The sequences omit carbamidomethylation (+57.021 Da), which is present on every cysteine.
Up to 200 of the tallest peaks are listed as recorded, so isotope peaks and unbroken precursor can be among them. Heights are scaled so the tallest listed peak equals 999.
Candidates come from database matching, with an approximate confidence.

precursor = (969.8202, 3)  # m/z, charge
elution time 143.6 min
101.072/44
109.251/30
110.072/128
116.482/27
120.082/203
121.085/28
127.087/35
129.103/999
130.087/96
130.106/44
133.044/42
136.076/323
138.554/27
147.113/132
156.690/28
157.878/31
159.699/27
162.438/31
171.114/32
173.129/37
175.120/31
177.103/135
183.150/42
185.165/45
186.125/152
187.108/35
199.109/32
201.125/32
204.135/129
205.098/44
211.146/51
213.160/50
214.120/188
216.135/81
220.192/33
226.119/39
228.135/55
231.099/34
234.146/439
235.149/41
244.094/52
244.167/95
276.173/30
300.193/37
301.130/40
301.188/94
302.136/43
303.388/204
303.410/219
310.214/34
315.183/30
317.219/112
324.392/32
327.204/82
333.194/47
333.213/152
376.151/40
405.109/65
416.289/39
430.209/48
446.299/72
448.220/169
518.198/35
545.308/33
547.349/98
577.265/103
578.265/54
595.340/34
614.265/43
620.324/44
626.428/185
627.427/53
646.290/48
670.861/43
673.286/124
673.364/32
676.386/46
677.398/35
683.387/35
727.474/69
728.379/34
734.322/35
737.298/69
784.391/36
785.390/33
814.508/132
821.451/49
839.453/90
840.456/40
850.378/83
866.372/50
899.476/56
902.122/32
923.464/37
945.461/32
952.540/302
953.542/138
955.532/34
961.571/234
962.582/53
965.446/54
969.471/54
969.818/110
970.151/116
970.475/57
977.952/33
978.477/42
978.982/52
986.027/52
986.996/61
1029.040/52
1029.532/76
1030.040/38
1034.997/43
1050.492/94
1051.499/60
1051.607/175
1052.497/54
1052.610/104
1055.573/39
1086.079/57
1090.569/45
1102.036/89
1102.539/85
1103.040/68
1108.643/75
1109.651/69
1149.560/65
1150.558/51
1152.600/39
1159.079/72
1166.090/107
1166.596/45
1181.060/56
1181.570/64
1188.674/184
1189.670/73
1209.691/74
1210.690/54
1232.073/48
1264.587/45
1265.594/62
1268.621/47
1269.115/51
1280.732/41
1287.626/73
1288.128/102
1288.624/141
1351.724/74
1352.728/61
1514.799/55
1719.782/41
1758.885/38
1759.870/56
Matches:
1. GFKDECLSIVDQ(+0.98)YYHVIYETLVSK | toss-up, 60%
2. GFKDECLSIVDQYYHVIYETLVSK at M+1 | long shot, 30%
Protein match: BcDNA.GH08312 (Sap-r, Q9Y125)
Residues: 323-346
Taxon: Drosophila melanogaster
Neutral mass: 2906.439 Da
Identified fragments for the first candidate: imm(H) (110.07) | imm(F) (120.08) | imm(F)+i (121.09) | y1-18 (129.10) | y1-17 (130.09) | y1-18+i (130.11) | imm(C(cam)) (133.04) | imm(Y) (136.08) | y1 (147.11) | int LS-28 (173.13) | a2 (177.10) | int IV-28 (185.17) | int VS (187.11) | int LS (201.13) | b2 (205.10) | int IV (213.16) | y2-18 (216.14) | int ET (231.10) | y2 (234.15) | y2+i (235.15) | int FK (276.17) | int SIV (300.19) | int YH (301.13) | b3-18 (315.18) | b3 (333.19) | y3 (333.21) | int DEC (405.11) | b4-18 (430.21) | y4 (446.30) | b4 (448.22) | int DECL (518.20) | y5 (547.35) | b5 (577.27) | b5+i (578.27) | y6 (676.39) | b6 (737.30) | y7-18 (821.45) | y7 (839.45) | y7+i (840.46) | b7 (850.38) | y8 (952.54) | y8+i (953.54) | p^3 (969.82) | p^3+i (970.15) | y16^2 (986.03) | y17^2 (1029.53) | y17^2+i (1030.04) | b17^2 (1035.00) | b9 (1050.49) | b9+i (1051.50) | y9 (1051.61) | b9+2i (1052.50) | y9+i (1052.61) | y18^2 (1086.08) | b10 (1149.56) | b10+i (1150.56) | y19^2 (1166.09) | y19^2+i (1166.60) | b19^2 (1181.06) | b19^2+i (1181.57) | y10 (1188.67) | y10+i (1189.67) | b11 (1264.59) | b11+i (1265.59) | y11 (1351.72) | y11+i (1352.73) | y12 (1514.80) | b14 (1719.78) | y14 (1758.89)

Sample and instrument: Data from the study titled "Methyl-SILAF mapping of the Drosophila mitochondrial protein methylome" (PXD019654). The sample derives from Drosophila melanogaster. Proteins were digested with trypsin. Spectra were acquired by HCD fragmentation.